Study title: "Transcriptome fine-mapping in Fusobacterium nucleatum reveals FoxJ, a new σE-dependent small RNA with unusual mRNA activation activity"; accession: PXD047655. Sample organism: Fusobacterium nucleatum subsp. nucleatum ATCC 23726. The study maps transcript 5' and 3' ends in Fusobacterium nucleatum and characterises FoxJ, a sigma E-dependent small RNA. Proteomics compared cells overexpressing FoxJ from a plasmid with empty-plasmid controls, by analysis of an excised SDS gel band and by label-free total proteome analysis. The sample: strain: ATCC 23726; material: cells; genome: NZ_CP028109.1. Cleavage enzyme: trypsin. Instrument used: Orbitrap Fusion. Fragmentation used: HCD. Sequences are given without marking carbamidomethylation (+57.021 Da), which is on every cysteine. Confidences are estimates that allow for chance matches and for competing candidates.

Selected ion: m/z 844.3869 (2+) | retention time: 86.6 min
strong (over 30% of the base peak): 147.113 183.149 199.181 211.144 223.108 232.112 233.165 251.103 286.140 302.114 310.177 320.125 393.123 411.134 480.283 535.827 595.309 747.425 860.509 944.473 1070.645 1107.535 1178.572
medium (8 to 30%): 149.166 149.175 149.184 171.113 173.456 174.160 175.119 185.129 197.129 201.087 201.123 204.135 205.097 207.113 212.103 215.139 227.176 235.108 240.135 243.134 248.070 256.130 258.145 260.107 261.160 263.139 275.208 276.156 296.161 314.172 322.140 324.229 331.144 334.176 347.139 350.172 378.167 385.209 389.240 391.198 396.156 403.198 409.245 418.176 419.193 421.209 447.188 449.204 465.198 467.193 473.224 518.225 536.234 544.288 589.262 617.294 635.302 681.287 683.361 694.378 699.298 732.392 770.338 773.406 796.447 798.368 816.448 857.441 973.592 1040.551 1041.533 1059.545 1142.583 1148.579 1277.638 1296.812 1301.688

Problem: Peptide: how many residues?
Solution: A total of 14 residues.

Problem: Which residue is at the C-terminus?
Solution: It is lysine (K).

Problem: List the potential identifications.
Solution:
1. YSCVAYSYVDAVYK [0.99]

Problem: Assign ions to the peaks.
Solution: {"147.113": "y1", "310.177": "y2", "409.245": "y3", "480.283": "y4", "595.309": "y5", "694.378": "y6", "857.441": "y7", "944.473": "y8", "1107.535": "y9", "1178.572": "y10", "1277.638": "y11", "251.103": "b2", "411.134": "b3", "393.123": "b3-H2O", "223.108": "a2", "286.140": "VDA internal", "322.140": "AYS internal", "331.144": "CVA internal", "334.176": "VAY internal", "347.139": "SCV internal", "350.172": "SYV internal", "378.167": "YVD internal", "385.209": "VDAV internal", "418.176": "SCVA internal", "421.209": "VAYS internal", "449.204": "YVDA internal", "465.198": "SYVD internal"}

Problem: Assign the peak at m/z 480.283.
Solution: m/z 480.283 is y4: the last 4 residues (AVYK), charge 1+.